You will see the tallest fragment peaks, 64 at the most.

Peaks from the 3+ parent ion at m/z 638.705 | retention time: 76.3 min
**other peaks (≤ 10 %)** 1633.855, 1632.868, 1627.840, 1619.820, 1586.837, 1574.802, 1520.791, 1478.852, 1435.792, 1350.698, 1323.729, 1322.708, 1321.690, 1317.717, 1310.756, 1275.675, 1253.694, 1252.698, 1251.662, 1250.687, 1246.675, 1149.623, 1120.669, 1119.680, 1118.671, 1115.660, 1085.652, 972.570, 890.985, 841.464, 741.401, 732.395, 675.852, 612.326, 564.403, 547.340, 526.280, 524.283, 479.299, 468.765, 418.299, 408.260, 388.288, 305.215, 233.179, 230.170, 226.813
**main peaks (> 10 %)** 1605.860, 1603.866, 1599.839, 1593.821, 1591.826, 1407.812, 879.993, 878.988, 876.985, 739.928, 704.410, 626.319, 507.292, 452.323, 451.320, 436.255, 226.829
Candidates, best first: {"(+304.21)-MAPPQISAEVLK(+304.21), carrying a sodium ion in place of a proton (+21.982 Da) at an undetermined site": "good"}
Precursor neutral mass: 1913.093 Da
Labelled peaks: 305.215 = whole tag; 408.260 = a1; 436.255 = b1; 451.320 = y1; 479.299 = a2; 507.292 = b2; 564.403 = y2; 704.410 = y10^2; 739.928 = y11^2; 972.570 = y6; 1085.652 = y7; 1310.756 = y9; 1322.708 = a10; 1350.698 = b10; 1407.812 = y10; 1478.852 = y11

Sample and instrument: Digested with trypsin. The measurements were made on Orbitrap Fusion Lumos.